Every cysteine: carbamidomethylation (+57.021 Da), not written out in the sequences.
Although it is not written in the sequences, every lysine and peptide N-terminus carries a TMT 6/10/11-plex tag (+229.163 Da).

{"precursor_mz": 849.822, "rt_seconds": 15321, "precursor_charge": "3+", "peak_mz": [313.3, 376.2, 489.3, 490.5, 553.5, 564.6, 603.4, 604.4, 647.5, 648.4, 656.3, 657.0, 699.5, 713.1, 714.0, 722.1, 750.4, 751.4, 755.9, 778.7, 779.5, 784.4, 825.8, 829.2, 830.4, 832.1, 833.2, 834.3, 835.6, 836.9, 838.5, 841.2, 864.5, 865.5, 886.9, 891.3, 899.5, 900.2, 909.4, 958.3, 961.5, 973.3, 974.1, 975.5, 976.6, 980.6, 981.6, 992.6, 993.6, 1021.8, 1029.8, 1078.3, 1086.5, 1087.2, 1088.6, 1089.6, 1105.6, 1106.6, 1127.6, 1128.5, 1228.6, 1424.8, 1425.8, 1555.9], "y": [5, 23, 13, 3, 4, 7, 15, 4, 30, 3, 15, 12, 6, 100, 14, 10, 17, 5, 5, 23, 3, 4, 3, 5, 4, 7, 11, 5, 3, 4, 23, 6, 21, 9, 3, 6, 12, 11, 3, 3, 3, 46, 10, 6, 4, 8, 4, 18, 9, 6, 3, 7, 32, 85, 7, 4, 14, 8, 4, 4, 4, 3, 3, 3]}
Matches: {"TELFLFFTTILQNFNLK": "very strong"}
Modified residues: only the fixed ones
Chemical formula: C118[13C]8H193N23[15N]2O30
Calculated monoisotopic mass: 2546.4554 Da
Matched intensity: 61%
Backbone bonds with an ion: 10 of 16
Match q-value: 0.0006
Source protein: Cytochrome P450 2C11 (Cyp2c11, P08683)
Residues: 443-459
Species: Rattus norvegicus
Peak labels: y1 (376.2) | y2 (489.3) | y3 (603.4) | y4 (750.4) | y5 (864.5) | y6 (992.6) | y7 (1105.6) | y7^2+ (553.5) | y11^2+ (784.4) | b6 (980.6) | b7 (1127.6) | b8 (1228.6) | b10^2+ (722.1) | b11 (1555.9) | b11^2+ (778.7) | b13^2+ (899.5) | b14^2+ (973.3) | b16^2+ (1086.5) | y6-17 (975.5) | y7-17 (1088.6) | b9-18^2+ (656.3) | b10-18 (1424.8) | b10-18^2+ (713.1) | y2 M+1 (490.5) | y3 M+1 (604.4) | y4 M+1 (751.4) | y5 M+1 (865.5) | y6-17 M+1 (976.6) | b6 M+1 (981.6) | y6 M+1 (993.6) | y7-17 M+1 (1089.6) | y7 M+1 (1106.6) | b10-18 M+1 (1425.8)

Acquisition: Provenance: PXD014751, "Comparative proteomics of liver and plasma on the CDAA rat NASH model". Organism of origin: Rattus norvegicus. The proteins were cleaved with trypsin. Mass spectrometer Orbitrap Fusion Lumos, fragmentation CID. Expect fragment mass errors of up to 0.5 m/z.